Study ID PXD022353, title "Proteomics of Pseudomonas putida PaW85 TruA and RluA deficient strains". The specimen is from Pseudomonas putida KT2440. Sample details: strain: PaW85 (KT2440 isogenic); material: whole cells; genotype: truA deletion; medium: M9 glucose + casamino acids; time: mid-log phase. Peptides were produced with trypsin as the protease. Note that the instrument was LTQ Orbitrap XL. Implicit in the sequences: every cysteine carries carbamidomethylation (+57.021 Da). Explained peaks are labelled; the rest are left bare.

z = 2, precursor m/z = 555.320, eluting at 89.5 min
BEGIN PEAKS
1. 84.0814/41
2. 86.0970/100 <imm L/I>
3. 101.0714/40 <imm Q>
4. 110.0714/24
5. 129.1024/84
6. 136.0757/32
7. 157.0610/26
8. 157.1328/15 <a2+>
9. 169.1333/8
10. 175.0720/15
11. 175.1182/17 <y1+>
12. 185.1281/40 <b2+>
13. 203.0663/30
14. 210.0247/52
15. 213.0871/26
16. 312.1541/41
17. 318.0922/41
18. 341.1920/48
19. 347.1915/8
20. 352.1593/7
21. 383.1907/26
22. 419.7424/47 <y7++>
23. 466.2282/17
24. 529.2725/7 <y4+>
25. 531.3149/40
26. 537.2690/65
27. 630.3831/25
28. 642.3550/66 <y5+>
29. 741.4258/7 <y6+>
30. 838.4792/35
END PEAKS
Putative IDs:
  LASPVLEQPR, probability 0.99
PTMs: none | Chemical formula: C49H84N14O15 | Share of listed intensity explained: 33% | Backbone bonds with an ion: 6 of 9 | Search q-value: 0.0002 | Observed mass: 1108.625 Da | Order not fixed by the main ion series: L1-A2, E7-P9
Likely co-fragmented peptide: SDDYVAIAEK, charge 2, m/z 555.77; its peaks: b2+ 203.0663, b3+ 318.0922, y3+ 347.1915, y5+ 531.3149, y6+ 630.3831